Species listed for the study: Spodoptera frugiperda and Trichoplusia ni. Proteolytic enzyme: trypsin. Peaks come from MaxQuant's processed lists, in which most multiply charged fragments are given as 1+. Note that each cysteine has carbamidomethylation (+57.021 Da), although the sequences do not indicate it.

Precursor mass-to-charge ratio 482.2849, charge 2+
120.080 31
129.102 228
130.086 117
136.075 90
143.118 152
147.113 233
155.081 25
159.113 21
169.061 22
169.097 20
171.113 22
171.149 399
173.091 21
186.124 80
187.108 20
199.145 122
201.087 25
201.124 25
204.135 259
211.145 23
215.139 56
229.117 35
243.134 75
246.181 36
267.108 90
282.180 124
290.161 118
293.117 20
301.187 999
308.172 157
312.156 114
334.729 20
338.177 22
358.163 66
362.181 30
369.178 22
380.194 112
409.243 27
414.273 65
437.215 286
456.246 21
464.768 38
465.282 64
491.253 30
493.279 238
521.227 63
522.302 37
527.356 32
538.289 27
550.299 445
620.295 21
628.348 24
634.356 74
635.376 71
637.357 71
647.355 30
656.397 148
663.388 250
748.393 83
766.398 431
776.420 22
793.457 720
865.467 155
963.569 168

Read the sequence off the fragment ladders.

The precursor has m/z 482.2849 and charge 2+, which gives a neutral mass of 962.555 Da.

y series, read from the C-terminus, beginning at water plus a proton (19.018):
y1 147.113: +128.095 = K
y2 204.135: +57.022 = G
y3 301.187: +97.052 = P
y4 414.273: +113.086 = L/I
y5 527.356: +113.083 = L/I
y6 656.397: +129.041 = E
y7 793.457: +137.060 = H
End of the y ladder to MH+: 170.11 = maybe A + V, or G + L/I; order not shown

b ions: N-terminus first, starting mass one proton (1.007):
b2 171.113: +170.106 = maybe A + V, or G + L/I; order not shown
b3 308.172: +137.059 = H
b4 437.215: +129.043 = E
b5 550.299: +113.084 = L/I
b6 663.388: +113.089 = L/I
Going from the last b ion to the whole peptide (MH+ minus water): 282.16 = an unassigned stretch

These steps get as far as <170.106>HELLPGK, leaving the gaps open. Each L may be isoleucine.

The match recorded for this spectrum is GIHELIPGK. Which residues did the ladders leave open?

170.106 = GI (calculated 170.106)
Calculated mass 962.555 Da; observed 962.555 Da.

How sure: 99%
Matched peaks: 147.113 y1+; 204.135 y2+; 301.187 y3+; 414.273 y4+; 527.356 y5+; 656.397 y6+; 793.457 y7+; 171.113 b2+; 308.172 b3+; 437.215 b4+; 550.299 b5+; 663.388 b6+; 129.102 y1-H2O+; 130.086 y1-NH3+; 186.124 y2-H2O+; 187.108 y2-NH3+; 290.161 b3-H2O+; 143.118 a2+; 522.302 a5+; 963.569 parent+; 155.081 internal-PG; 211.145 internal-IP; 215.139 internal-EL-CO; 243.134 internal-EL; 267.108 internal-HE; 362.181 internal-IHE-H2O; 380.194 internal-IHE; 493.279 internal-IHEL